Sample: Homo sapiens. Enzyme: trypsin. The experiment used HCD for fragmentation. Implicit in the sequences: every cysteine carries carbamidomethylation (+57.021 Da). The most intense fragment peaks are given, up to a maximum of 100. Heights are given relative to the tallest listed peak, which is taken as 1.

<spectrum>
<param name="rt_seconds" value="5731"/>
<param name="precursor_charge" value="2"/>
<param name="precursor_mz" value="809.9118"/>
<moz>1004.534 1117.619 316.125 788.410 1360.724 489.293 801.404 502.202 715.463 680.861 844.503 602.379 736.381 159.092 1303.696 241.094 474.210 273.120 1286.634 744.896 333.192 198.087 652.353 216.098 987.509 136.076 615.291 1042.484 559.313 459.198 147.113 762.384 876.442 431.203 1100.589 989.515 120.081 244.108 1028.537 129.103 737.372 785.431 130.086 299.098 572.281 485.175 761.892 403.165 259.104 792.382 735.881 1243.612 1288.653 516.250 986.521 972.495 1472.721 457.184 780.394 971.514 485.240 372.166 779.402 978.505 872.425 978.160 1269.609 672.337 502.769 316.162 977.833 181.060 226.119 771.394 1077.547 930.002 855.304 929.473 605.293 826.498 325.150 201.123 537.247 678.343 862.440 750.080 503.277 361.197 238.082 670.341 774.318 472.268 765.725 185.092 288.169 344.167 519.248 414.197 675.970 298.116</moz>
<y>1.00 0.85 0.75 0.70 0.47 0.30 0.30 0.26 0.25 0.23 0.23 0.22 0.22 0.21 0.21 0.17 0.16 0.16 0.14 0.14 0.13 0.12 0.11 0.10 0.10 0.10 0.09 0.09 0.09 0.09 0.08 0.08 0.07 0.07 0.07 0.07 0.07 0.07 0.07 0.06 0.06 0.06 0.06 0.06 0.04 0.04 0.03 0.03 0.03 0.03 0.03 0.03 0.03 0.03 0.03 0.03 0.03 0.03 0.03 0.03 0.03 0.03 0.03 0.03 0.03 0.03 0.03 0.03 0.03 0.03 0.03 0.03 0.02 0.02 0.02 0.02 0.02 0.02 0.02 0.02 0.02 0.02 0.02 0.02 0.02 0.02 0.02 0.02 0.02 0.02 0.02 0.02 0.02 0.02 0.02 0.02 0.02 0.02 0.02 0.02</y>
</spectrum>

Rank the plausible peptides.
(+43.01)-SQGWLCELLRWK, probability 99%

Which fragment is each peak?
y1 (147.113) | y2 (333.192) | y3 (489.293) | y4 (602.379) | y5 (715.463) | y6 (844.503) | y7 (1004.534) | y7^2+ (502.769) | y8 (1117.619) | y8^2+ (559.313) | y9 (1303.696) | y9^2+ (652.353) | y10 (1360.724) | y10^2+ (680.861) | y11^2+ (744.896) | b2 (259.104) | b3 (316.125) | b4 (502.202) | b5 (615.291) | b10 (1286.634) | b11 (1472.721) | y1-H2O (129.103) | y1-NH3 (130.086) | y2-NH3 (316.162) | y3-NH3 (472.268) | y6-H2O (826.498) | y7-H2O (986.521) | y7-NH3 (987.509) | y8-NH3 (1100.589) | y11-H2O^2+ (735.881) | y11-NH3^2+ (736.381) | b2-H2O (241.094) | b3-H2O (298.116) | b3-NH3 (299.098) | b4-NH3 (485.175) | b10-NH3 (1269.609) | a4 (474.210) | parent-NH3^2+ (801.404) | int. GW (244.108) | int. QGW (372.166) | int. LCE (403.165) | int. LCEL (516.250) | Imm-W (159.092)

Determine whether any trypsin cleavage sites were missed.
1 found, after R10.